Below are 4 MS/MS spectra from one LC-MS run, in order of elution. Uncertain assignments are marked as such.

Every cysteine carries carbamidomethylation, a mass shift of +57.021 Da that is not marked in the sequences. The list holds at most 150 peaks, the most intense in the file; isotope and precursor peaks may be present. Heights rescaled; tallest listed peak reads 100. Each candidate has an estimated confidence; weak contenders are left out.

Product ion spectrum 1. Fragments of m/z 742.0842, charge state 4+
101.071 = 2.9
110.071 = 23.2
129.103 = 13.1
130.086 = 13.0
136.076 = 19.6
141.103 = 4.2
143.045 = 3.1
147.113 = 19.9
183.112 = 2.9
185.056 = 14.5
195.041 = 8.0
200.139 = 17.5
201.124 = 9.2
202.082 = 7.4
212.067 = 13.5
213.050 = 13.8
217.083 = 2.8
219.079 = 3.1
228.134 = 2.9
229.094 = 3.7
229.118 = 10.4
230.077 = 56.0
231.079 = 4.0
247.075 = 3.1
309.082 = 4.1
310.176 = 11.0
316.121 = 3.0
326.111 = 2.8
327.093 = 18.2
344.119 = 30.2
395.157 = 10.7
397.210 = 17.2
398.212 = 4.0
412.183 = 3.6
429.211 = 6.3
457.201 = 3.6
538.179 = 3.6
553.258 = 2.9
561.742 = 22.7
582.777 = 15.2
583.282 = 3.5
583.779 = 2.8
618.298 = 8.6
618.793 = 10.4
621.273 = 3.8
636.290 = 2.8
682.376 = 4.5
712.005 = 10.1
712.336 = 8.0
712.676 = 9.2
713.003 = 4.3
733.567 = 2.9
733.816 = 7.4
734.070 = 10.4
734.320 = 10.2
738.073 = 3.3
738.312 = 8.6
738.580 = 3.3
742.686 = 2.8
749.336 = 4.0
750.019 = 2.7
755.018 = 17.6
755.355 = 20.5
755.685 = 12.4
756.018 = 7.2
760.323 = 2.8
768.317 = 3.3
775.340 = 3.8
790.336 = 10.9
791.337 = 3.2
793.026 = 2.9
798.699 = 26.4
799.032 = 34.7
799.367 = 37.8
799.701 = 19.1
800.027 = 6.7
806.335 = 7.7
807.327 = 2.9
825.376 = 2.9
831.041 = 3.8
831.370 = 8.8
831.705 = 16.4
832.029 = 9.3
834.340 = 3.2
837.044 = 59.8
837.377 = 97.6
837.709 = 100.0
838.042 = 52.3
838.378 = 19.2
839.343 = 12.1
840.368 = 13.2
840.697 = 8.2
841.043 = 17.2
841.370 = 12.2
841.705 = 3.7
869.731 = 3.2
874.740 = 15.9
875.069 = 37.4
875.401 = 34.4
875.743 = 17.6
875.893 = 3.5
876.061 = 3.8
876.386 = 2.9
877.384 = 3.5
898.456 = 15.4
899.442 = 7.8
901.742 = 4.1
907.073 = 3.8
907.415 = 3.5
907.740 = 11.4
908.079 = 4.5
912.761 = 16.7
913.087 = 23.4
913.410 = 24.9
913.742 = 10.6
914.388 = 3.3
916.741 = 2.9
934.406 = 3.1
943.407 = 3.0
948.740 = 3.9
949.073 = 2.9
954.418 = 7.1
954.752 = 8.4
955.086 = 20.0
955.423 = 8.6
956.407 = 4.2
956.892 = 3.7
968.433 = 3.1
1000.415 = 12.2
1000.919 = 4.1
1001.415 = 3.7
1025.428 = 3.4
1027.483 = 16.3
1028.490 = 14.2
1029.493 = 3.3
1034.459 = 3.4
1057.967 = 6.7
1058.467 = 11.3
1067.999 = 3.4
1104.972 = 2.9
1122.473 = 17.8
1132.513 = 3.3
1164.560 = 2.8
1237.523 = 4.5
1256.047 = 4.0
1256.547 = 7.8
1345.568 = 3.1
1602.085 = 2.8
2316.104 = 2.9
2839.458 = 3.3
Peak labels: 110.07: H immonium, 129.10: y1-H2O, 130.09: y1-NH3, 136.08: Y immonium, 147.11: y1, 183.11: internal-IS-H2O, 200.14: internal-NI-CO, 201.12: internal-IS, 202.08: a2, 212.07: b2-H2O, 213.05: b2-NH3, 217.08: internal-SE, 219.08: internal-DM-CO, 228.13: internal-NI, 229.09: internal-NN, 229.12: internal-ID, 230.08: b2, 231.08: b2 isotope, 247.08: internal-DM, 310.18: y2, 316.12: a3, 326.11: b3-H2O, 327.09: b3-NH3, 344.12: b3, 397.21: y3, 398.21: y3 isotope, 429.21: a4, 457.20: b4, 582.78: y10²⁺, 583.28: y10²⁺ isotope, 583.78: y10²⁺ 2nd isotope, 618.30: y11²⁺, 682.38: y6, 712.01: y19³⁺, 712.34: y19³⁺ isotope, 712.68: y19³⁺ 2nd isotope, 755.02: y20³⁺, 755.36: y20³⁺ isotope, 755.69: y20³⁺ 2nd isotope, 756.02: y20³⁺ 3rd isotope, 798.70: y21³⁺, 799.03: y21³⁺ isotope, 799.37: y21³⁺ 2nd isotope, 799.70: y21³⁺ 3rd isotope, 837.04: y22³⁺, 837.38: y22³⁺ isotope, 837.71: y22³⁺ 2nd isotope, 838.04: y22³⁺ 3rd isotope, 874.74: y23³⁺, 875.07: y23³⁺ isotope, 875.40: y23³⁺ 2nd isotope, 898.46: y8, 912.76: y24³⁺, 1025.43: b18-H2O²⁺, 1027.48: y9, 1028.49: y9 isotope, 1029.49: y9 2nd isotope, 1164.56: y10
Possible identities:
1) N[Deamidated]NNIDMEVERPSNSEAHETDTAISYK: 0.70
2) NN[Deamidated]NIDMEVERPSNSEAHETDTAISYK: 0.25
The site of the modification is ambiguous.
Observed mass: 2964.308 Da

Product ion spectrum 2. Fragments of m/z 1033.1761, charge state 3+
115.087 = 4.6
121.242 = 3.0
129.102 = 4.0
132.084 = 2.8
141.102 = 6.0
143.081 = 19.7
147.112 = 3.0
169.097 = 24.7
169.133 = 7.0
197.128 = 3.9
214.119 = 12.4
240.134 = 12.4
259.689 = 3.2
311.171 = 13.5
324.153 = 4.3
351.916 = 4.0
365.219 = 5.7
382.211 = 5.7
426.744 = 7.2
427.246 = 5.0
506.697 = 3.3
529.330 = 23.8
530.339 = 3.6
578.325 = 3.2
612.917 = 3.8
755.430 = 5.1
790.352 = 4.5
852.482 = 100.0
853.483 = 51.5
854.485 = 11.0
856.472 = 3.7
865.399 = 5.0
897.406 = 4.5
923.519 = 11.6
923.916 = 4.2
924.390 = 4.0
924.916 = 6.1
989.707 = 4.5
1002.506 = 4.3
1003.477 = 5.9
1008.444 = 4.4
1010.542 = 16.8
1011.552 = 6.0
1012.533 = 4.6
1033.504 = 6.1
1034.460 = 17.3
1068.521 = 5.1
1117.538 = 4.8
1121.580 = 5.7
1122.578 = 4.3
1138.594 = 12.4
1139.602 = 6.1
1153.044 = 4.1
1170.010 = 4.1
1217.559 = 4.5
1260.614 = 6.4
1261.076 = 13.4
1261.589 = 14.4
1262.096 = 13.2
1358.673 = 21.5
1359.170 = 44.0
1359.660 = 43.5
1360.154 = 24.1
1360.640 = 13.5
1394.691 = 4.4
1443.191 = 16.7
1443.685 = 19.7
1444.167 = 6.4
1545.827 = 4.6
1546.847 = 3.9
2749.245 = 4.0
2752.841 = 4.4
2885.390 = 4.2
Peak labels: 115.09: a2, 129.10: y1-H2O, 141.10: internal-AP-CO, 143.08: b2, 147.11: y1, 169.10: internal-AP, 169.13: internal-PV-CO, 197.13: internal-PV, 214.12: b3, 240.13: internal-AAP, 311.17: b4, 324.15: internal-PPE, 365.22: internal-PAPV, 382.21: b5, 426.74: y8²⁺, 427.25: y8²⁺ isotope, 529.33: y5, 578.33: b7, 755.43: y7, 852.48: y8, 853.48: y8 isotope, 854.49: y8 2nd isotope, 923.52: y9, 923.92: b18²⁺, 1010.54: y10, 1011.55: y10 isotope, 1121.58: y11-NH3, 1122.58: y11-NH3 isotope, 1138.59: y11, 1139.60: y11 isotope, 1260.61: y23²⁺, 1358.67: y25²⁺, 1359.17: y25²⁺ isotope, 1359.66: y25²⁺ 2nd isotope, 1360.15: y25²⁺ 3rd isotope
Possible identities:
1) AAAPAPVSEAVCRTSMCSIQSAPPEPATLK: 0.90
Precursor mass error: +0.7 ppm; Matched intensity: 69%; Bond coverage: 13 of 29; Observed mass: 3096.506 Da

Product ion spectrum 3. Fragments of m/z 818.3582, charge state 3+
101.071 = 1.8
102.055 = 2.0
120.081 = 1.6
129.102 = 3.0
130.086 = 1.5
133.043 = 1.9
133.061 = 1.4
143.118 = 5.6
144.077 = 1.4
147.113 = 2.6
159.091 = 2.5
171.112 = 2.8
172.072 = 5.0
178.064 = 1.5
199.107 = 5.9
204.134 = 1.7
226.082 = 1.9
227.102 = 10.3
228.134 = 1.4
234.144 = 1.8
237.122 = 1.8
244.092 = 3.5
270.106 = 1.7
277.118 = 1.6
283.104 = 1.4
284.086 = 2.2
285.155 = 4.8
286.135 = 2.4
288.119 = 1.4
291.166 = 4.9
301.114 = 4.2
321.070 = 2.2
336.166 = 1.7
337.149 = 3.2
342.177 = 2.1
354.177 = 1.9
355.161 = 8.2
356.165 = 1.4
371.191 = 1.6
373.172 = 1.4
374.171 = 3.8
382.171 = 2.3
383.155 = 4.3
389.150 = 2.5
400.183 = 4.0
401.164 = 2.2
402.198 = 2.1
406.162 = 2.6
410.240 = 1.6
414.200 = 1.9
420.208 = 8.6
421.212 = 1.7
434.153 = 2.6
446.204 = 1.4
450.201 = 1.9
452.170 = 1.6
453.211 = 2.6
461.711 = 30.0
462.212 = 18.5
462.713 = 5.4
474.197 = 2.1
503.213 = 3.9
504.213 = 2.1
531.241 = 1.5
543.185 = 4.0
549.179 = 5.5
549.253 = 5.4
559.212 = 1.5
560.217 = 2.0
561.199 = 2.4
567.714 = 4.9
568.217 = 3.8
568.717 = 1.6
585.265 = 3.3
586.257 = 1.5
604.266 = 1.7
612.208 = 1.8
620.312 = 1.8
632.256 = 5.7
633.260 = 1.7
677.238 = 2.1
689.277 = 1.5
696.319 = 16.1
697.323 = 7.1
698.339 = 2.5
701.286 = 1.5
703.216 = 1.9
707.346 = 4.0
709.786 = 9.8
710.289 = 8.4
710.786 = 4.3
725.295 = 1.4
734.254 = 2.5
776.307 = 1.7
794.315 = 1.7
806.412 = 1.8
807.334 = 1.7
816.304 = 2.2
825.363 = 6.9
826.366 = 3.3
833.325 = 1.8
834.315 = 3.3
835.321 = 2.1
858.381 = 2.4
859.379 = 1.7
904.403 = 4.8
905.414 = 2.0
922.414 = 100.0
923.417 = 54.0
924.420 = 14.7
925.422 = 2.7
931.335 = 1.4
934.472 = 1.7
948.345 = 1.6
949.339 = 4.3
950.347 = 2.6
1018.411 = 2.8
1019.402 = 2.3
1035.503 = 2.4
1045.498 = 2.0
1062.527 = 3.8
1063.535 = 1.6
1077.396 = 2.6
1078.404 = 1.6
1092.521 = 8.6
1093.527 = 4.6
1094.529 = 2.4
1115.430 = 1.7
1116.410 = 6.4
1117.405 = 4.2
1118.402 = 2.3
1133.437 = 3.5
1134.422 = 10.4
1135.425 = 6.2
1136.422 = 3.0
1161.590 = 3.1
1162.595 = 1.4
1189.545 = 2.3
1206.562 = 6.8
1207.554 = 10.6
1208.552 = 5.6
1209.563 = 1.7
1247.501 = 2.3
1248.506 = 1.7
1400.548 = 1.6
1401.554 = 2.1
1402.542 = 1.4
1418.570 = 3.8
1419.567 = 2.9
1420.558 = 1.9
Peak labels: 101.07: Q immonium, 102.06: a1, 120.08: F immonium, 129.10: y1-H2O, 130.09: y1-NH3, 133.04: C(cam) immonium, 143.12: internal-GI-CO, 144.08: internal-NG-CO, 147.11: y1, 171.11: internal-GI, 172.07: internal-NG, 199.11: internal-PE-CO, 227.10: internal-PE, 228.13: internal-IN, 234.14: y2, 244.09: internal-DQ, 277.12: internal-EF, 284.09: b3-H2O, 285.16: internal-GIN, 291.17: y3, 301.11: internal-DQG, 321.07: internal-CC, 342.18: internal-GING, 373.17: a4, 374.17: internal-PEF, 383.16: b4-H2O, 389.15: internal-CLD, 401.16: b4, 402.20: y4-H2O, 406.16: internal-EFE, 414.20: internal-LDQG, 420.21: y4, 421.21: y4 isotope, 434.15: internal-CCL, 461.71: y8²⁺, 462.21: y8²⁺ isotope, 462.71: y8²⁺ 2nd isotope, 503.21: internal-PEFE, 504.21: internal-PEFE isotope, 531.24: y5-H2O, 543.19: b5-H2O, 549.18: internal-CCLD, 549.25: y5, 561.20: b5, 632.26: internal-PEFEE, 633.26: internal-PEFEE isotope, 689.28: internal-PEFEEG, 696.32: y6, 697.32: y6 isotope, 703.22: b6-H2O, 816.30: b7-H2O, 825.36: y7, 826.37: y7 isotope, 834.32: b7, 835.32: b7 isotope, 904.40: y8-H2O, 905.41: y8-H2O isotope, 922.41: y8, 923.42: y8 isotope, 924.42: y8 2nd isotope, 925.42: y8 3rd isotope, 931.34: b8-H2O, 949.34: b8, 950.35: b8 isotope, 1035.50: y9, 1077.40: b9, 1078.40: b9 isotope, 1092.52: y10, 1093.53: y10 isotope, 1094.53: y10 2nd isotope, 1116.41: b10-H2O, 1117.41: b10-H2O isotope, 1118.40: b10-H2O 2nd isotope, 1134.42: b10, 1135.43: b10 isotope, 1136.42: b10 2nd isotope, 1189.55: y11-NH3, 1206.56: y11, 1247.50: b11, 1248.51: b11 isotope, 1400.55: b13-H2O, 1401.55: b13-H2O isotope, 1418.57: b13, 1419.57: b13 isotope
Possible identities:
1) EN[Deamidated]GVCCLDQGINGLPEFEEGSK: 0.80
2) ENGVCCLDQ[Deamidated]GINGLPEFEEGSK: 0.15
The site of the modification is ambiguous.
Observed mass: 2452.053 Da

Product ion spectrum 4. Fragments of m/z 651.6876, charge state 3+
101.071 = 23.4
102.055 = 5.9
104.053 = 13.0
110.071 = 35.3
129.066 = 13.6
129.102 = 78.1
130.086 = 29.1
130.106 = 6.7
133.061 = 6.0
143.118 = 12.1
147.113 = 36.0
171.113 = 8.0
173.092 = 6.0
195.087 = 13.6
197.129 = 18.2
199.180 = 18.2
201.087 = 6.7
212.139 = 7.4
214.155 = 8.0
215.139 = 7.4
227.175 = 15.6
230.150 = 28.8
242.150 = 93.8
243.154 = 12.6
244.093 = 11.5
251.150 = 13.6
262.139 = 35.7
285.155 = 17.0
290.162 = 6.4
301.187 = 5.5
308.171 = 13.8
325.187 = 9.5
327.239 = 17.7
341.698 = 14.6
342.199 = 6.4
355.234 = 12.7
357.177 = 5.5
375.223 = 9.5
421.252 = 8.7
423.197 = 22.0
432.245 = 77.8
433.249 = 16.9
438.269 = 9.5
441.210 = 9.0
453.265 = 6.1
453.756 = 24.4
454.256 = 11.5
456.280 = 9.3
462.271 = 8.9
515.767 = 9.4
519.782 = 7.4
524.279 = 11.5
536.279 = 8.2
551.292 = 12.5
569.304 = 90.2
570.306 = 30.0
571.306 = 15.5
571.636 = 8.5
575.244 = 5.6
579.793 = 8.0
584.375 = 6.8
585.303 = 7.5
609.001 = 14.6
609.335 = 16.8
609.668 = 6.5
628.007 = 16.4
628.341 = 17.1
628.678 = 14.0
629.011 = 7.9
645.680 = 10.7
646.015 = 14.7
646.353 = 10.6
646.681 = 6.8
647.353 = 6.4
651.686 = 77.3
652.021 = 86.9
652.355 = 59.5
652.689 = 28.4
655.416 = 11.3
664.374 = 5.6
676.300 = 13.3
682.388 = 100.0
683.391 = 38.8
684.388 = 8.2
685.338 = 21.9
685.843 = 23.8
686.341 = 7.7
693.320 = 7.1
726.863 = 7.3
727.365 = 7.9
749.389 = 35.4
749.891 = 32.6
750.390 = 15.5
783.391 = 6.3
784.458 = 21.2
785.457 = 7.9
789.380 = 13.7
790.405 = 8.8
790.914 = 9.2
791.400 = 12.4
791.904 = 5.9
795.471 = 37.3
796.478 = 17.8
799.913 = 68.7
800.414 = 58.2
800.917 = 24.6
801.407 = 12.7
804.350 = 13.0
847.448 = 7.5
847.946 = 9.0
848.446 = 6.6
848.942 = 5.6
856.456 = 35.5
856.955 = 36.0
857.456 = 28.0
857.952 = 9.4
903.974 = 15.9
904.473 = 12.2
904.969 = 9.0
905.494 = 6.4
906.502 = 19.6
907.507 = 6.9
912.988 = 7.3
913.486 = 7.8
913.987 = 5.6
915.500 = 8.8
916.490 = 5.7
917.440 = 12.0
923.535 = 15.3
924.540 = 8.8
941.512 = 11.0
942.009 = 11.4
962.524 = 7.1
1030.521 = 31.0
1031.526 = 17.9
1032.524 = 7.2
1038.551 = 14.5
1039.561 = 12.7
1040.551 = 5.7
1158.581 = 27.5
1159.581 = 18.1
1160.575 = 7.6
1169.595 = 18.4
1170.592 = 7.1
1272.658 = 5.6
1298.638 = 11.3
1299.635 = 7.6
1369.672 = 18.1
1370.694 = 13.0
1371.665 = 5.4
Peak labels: 101.07: a2, 102.06: E immonium, 104.05: M immonium, 110.07: H immonium, 129.07: b2, 129.10: y1-H2O, 130.09: y1-NH3, 130.11: y1-H2O isotope, 143.12: internal-GL-CO, 147.11: y1, 171.11: internal-GL, 173.09: internal-AE-CO, 195.09: internal-HG, 197.13: internal-LT-H2O, 199.18: internal-LL-CO, 201.09: internal-AE, 212.14: internal-TK-H2O, 214.16: a3, 215.14: internal-LT, 227.18: internal-LL, 230.15: internal-TK, 242.15: b3, 243.15: b3 isotope, 244.09: internal-DQ, 251.15: internal-LH, 262.14: y2, 285.16: y5²⁺, 301.19: internal-TKA, 308.17: internal-LHG, 327.24: a4, 341.70: y6²⁺, 342.20: y6²⁺ isotope, 355.23: b4, 357.18: internal-DQI, 375.22: y3, 423.20: internal-HGLD, 432.25: y4, 433.25: y4 isotope, 438.27: b5-H2O, 453.27: y8-H2O²⁺, 453.76: y8-NH3²⁺, 454.26: y8-NH3²⁺ isotope, 456.28: b5, 462.27: y8²⁺, 515.77: b10²⁺, 519.78: y9²⁺, 551.29: y5-H2O, 569.30: y5, 570.31: y5 isotope, 571.31: y15³⁺, 571.64: y15³⁺ isotope, 579.79: b11²⁺, 584.38: b6, 585.30: y10²⁺, 609.00: y16³⁺, 609.34: y16³⁺ isotope, 609.67: y16³⁺ 2nd isotope, 628.01: y17³⁺, 628.34: y17³⁺ isotope, 628.68: y17³⁺ 2nd isotope, 629.01: y17³⁺ 3rd isotope, 645.68: p-H2O³⁺, 646.02: p-NH3³⁺, 646.35: p-NH3³⁺ isotope, 651.69: p³⁺, 652.02: p³⁺ isotope, 652.36: p³⁺ 2nd isotope, 652.69: p³⁺ 3rd isotope, 655.42: b7, 664.37: y6-H2O, 682.39: y6, 683.39: y6 isotope, 684.39: y6 2nd isotope, 685.34: y12²⁺, 685.84: y12²⁺ isotope, 686.34: y12²⁺ 2nd isotope, 749.39: y13²⁺, 749.89: y13²⁺ isotope, 750.39: y13²⁺ 2nd isotope, 784.46: b8, 785.46: b8 isotope, 791.40: y14-NH3²⁺, 791.90: y14-NH3²⁺ isotope, 795.47: y7, 796.48: y7 isotope, 799.91: y14²⁺, 800.41: y14²⁺ isotope, 800.92: y14²⁺ 2nd isotope, 847.45: y15-H2O²⁺, 847.95: y15-NH3²⁺, 848.45: y15-NH3²⁺ isotope, 848.94: y15-NH3²⁺ 2nd isotope, 856.46: y15²⁺, 856.96: y15²⁺ isotope, 857.46: y15²⁺ 2nd isotope, 857.95: y15²⁺ 3rd isotope, 903.97: b17²⁺, 904.47: b17²⁺ isotope, 904.97: b17²⁺ 2nd isotope, 906.50: y8-NH3, 907.51: y8-NH3 isotope, 912.99: y16²⁺, 913.49: y16²⁺ isotope, 913.99: y16²⁺ 2nd isotope, 915.50: b9, 923.54: y8, 924.54: y8 isotope, 941.51: y17²⁺, 942.01: y17²⁺ isotope, 1030.52: b10, 1031.53: b10 isotope, 1032.52: b10 2nd isotope, 1038.55: y9, 1039.56: y9 isotope, 1158.58: b11, 1159.58: b11 isotope, 1160.58: b11 2nd isotope, 1169.60: y10, 1170.59: y10 isotope, 1298.64: y11, 1299.64: y11 isotope, 1369.67: y12
Possible identities:
1) AGLLTKAEMDQILHGLDK: 0.99
Precursor mass error: +0.4 ppm; Matched intensity: 91%; Bond coverage: 17 of 17; Observed mass: 1952.041 Da

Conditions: The biological source of the sample is Homo sapiens. Sample conditions: method: Q Exactive, LC-MS/MS. The enzyme used for digestion was trypsin. Fragment ions were generated by HCD.